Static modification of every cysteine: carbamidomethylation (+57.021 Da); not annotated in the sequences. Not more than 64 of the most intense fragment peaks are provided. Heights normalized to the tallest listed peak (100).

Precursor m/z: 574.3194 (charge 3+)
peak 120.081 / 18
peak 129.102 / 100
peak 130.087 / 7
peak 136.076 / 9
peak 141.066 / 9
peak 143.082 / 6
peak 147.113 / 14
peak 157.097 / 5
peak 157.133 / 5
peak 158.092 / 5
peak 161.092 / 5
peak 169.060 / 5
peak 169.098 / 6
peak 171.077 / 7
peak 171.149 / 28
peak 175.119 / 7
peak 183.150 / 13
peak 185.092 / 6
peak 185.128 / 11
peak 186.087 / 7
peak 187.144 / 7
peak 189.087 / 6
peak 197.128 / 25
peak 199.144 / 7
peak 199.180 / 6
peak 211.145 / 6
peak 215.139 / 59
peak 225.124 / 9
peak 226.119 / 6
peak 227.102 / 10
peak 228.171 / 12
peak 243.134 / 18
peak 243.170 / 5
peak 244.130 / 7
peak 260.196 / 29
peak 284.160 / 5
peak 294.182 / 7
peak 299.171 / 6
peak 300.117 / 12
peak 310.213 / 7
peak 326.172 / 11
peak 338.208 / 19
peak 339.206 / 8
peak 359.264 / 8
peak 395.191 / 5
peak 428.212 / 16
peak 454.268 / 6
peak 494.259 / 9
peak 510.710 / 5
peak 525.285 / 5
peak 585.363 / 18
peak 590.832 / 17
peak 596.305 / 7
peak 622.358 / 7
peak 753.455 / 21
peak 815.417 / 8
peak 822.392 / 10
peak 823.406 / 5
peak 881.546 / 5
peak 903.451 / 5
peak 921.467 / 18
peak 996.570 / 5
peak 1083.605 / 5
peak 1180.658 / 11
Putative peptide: none found

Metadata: Protein cleavage by trypsin. Fragmentation was carried out by HCD, with Q Exactive as the instrument.